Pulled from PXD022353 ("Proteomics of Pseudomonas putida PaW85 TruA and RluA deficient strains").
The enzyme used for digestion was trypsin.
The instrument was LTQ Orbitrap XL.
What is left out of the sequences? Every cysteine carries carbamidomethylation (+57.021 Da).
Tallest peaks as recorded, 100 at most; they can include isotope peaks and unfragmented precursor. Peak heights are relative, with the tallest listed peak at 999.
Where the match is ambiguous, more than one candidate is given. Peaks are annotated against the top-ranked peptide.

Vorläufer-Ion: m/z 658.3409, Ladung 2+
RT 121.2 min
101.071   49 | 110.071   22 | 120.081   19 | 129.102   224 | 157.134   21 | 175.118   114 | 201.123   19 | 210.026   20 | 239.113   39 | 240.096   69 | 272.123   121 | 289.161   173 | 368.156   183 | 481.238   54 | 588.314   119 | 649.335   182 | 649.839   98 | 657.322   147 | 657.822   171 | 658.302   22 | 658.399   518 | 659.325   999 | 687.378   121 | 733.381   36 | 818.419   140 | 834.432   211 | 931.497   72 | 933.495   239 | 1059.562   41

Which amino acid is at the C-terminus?
Arginine (R).

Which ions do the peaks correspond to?
175.12 is y1, 289.16 is y2, 588.31 is y5, 687.38 is y6, 818.42 is y7, 931.50 is y8, 1059.56 is y9, 239.11 is b2-H2O, 240.10 is b2-NH3, 368.16 is b3-NH3, 481.24 is b4-NH3, 101.07 is a1, 649.34 is prec-H2O++, 649.84 is prec-H2O++ isotope

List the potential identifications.
QQQLMVALDNR [secure]

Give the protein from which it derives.
G domain-containing protein (PP_5134, Q88CP6), residues 385 to 395.

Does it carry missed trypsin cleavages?
Zero.

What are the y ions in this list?
y1, y2, y5, y6, y7, y8 and y9.